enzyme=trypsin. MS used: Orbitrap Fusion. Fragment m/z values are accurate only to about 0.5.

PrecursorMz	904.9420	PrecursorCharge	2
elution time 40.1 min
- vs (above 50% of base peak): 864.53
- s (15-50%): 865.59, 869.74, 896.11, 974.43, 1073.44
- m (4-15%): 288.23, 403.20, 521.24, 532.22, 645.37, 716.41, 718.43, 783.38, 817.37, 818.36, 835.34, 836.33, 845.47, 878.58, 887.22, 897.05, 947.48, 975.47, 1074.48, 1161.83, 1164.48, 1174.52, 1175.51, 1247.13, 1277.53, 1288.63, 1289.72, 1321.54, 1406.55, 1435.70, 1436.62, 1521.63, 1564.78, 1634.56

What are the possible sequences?
MIEFNTVEEALEDLR
Estimated confidence: 99%

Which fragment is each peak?
288.23 → y2+ +LR
403.20 → y3+ +D
532.22 → y4+ +E
645.37 → y5+ +L
716.41 → y6+ +A
845.47 → y7+ +E
974.43 → y8+ +E
1073.44 → y9+ +V
1174.52 → y10+ +T
1288.63 → y11+ +N
1435.70 → y12+ +F
1564.78 → y13+ +E
521.24 → b4+
835.34 → b7+ +NTV
1164.48 → b10+ +EEA
1277.53 → b11+ +L
1406.55 → b12+ +E
1521.63 → b13+ +D
817.37 → b7-H2O+
818.36 → b7-NH3+
947.48 → b8-NH3+
896.11 → precursor-H2O++
975.47 → y8+ M+1
1074.48 → y9+ M+1
1289.72 → y11+ M+1
1436.62 → y12+ M+1

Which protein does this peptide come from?
Riboflavin biosynthesis protein RibBA (ribBA, A0ABT5UN70), residues 1 to 15.

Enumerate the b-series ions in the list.
b4, b7, b10, b11, b12 and b13.

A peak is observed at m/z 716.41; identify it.
m/z 716.41 is due to y6+, that is, the last 6 residues (ALEDLR), charge 1+.